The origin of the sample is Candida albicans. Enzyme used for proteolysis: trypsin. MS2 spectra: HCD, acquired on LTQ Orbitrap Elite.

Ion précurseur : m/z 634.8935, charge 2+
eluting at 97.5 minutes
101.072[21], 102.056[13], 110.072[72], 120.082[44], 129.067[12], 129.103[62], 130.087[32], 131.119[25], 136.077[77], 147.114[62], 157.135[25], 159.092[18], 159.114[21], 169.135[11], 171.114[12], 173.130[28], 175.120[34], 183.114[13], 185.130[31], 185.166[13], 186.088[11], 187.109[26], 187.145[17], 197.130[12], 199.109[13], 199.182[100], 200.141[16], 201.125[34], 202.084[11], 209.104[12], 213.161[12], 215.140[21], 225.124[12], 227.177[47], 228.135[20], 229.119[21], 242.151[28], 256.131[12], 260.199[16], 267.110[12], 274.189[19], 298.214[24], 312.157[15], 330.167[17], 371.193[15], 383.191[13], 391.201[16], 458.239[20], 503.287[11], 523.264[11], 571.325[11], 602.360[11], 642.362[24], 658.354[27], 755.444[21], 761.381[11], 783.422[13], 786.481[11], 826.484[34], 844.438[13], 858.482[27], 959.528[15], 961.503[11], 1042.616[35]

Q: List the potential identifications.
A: IIALNSHLFLK (confidence 99%)

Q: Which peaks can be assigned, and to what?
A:
- y(1), 147.114
- y(2), 260.199
- y(7), 858.482
- y(9), 1042.616
- b(2), 227.177
- b(3), 298.214
- y(1)-H2O, 129.103
- y(1)-NH3, 130.087
- a(2), 199.182
- imm H, 110.072
- imm F, 120.082
Likely also present: LDTIAIALGPER, charge 2, m/z 634.87; its peaks: y(1) 175.120, b(2) 229.119, b(3) 330.167, y(4) 458.239, y(5) 571.325, y(6) 642.362, y(7) 755.444, y(8) 826.484